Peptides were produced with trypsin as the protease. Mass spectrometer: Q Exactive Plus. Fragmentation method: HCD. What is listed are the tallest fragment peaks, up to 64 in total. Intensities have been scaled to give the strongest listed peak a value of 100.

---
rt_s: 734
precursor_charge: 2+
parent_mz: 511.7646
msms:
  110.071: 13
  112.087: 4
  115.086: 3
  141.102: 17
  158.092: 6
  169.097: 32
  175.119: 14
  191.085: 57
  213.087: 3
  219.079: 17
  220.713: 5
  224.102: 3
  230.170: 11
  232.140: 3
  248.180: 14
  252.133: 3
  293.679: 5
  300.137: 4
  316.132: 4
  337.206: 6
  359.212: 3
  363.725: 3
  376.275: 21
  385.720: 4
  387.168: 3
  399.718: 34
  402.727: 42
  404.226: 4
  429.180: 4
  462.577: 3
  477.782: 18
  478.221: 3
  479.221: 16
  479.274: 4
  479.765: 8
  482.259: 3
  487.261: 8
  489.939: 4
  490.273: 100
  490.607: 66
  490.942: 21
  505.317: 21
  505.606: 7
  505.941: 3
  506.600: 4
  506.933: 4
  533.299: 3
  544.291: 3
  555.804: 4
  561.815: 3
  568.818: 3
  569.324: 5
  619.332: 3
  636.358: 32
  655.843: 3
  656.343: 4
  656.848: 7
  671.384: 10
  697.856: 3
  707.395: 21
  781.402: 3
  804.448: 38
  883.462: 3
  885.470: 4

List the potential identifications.
M[Oxidation]APAMEK[TMT6plex]
Match probability: 0.99
Lower-ranked matches: none

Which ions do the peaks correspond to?
a2+ = 191.085, b2+ = 219.079, cleaved tag = 230.170, b3-CH4SO+ = 252.133, internal PAM = 300.137, b3+ = 316.132, y1+ = 376.275, b4+ = 387.168, y5++ = 402.727, internal PAME = 429.180, prec-CH4SO++ = 479.765, y2+ = 505.317, y3-NH3+ = 619.332, y3+ = 636.358, y4+ = 707.395, y5+ = 804.448

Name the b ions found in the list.
b2, b3 and b4.